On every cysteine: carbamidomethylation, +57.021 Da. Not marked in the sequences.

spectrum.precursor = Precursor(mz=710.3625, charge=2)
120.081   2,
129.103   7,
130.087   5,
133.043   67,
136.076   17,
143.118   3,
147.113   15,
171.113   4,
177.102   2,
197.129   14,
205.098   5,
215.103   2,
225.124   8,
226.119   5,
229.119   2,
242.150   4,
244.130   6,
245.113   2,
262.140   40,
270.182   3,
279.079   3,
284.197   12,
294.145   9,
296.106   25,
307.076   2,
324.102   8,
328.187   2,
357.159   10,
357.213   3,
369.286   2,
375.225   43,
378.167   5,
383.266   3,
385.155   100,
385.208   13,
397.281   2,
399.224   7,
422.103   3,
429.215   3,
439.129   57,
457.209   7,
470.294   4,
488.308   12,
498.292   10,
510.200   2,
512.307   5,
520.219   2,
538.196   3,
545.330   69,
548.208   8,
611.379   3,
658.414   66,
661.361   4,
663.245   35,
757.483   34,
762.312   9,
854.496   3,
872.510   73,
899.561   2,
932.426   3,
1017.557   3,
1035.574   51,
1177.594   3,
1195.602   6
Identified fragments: 147.113 [y1]; 262.140 [y2]; 375.225 [y3]; 488.308 [y4]; 545.330 [y5]; 658.414 [y6]; 757.483 [y7]; 872.510 [y8]; 1035.574 [y9]; 1195.602 [y10]; 225.124 [b2]; 385.155 [b3]; 663.245 [b5]; 762.312 [b6]; 932.426 [b8]; 129.103 [y1-H2O]; 130.087 [y1-NH3]; 244.130 [y2-H2O]; 245.113 [y2-NH3]; 357.213 [y3-H2O]; 470.294 [y4-H2O]; 854.496 [y8-H2O]; 1017.557 [y9-H2O]; 1177.594 [y10-H2O]; 197.129 [a2]; 357.159 [a3]; 143.118 [int(LG-CO)]; 171.113 [int(LG)]; 215.103 [int(DV)]; 229.119 [int(LD)]; 270.182 [int(VLG)]; 284.197 [int(LGL)]; 296.106 [int(CY-CO)]; 324.102 [int(CY)]; 328.187 [int(DVL)]; 378.167 [int(YDV)]; 383.266 [int(VLGL)]; 385.208 [int(DVLG)]; 397.281 [int(LGLL)]; 399.224 [int(GLLD)]; 439.129 [int(CYD)]; 538.196 [int(CYDV)]; 133.043 [immonium C(cam)]; 136.076 [immonium Y]
Sequences that fit:
  (pyro)-EICYDVLGLLDK (75%)

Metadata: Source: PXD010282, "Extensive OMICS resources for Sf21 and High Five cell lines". The study covers Spodoptera frugiperda and Trichoplusia ni. Sample conditions: strain: High Five; material: cells; extract: tryptic peptides, high pH reversed-phase prefractionated; method: MaxQuant Andromeda peak list, HCD FTMS. The digestion used trypsin. Where isotope peaks gave a fragment's charge, it was converted to its singly charged m/z.